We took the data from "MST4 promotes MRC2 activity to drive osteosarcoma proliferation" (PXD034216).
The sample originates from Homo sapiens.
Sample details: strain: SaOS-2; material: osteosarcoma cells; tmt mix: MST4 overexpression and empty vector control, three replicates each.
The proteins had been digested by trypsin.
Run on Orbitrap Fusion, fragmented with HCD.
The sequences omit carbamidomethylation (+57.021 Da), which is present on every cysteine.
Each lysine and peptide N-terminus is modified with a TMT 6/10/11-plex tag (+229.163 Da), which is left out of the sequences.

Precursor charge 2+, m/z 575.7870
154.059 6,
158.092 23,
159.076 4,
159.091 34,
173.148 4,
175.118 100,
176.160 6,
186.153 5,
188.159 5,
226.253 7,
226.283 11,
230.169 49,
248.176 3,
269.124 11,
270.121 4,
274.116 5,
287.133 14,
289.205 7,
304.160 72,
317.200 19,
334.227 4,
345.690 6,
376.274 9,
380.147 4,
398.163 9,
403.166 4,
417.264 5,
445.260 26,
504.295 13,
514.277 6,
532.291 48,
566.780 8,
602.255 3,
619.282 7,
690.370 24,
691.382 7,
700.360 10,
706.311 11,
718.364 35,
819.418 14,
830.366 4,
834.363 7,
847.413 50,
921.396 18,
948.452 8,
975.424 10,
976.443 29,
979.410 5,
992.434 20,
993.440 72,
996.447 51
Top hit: SQSWEER
P(correct): 99%
Modifications: only the fixed ones | Precursor mass error: -2.0 ppm | Bond coverage: 6 of 6 | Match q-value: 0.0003 | Source protein: GRB10-interacting GYF protein 2 (GIGYF2, Q6Y7W6) | Position in protein: 158-164 | Species: Homo sapiens | Order not shown by the fragments: none
Identified fragments: [(175.118, "y1+"), (304.160, "y2+"), (619.282, "y4+"), (706.311, "y5+"), (834.363, "y6+"), (317.200, "b1+"), (445.260, "b2+"), (532.291, "b3+"), (718.364, "b4+"), (847.413, "b5+"), (976.443, "b6+"), (158.092, "y1-NH3+"), (287.133, "y2-NH3+"), (602.255, "y4-NH3+"), (514.277, "b3-H2O+"), (700.360, "b4-H2O+"), (289.205, "a1+"), (417.264, "a2+"), (504.295, "a3+"), (690.370, "a4+"), (819.418, "a5+"), (566.780, "prec-H2O++"), (274.116, "internal SW"), (159.091, "imm W"), (230.169, "cleaved tag")]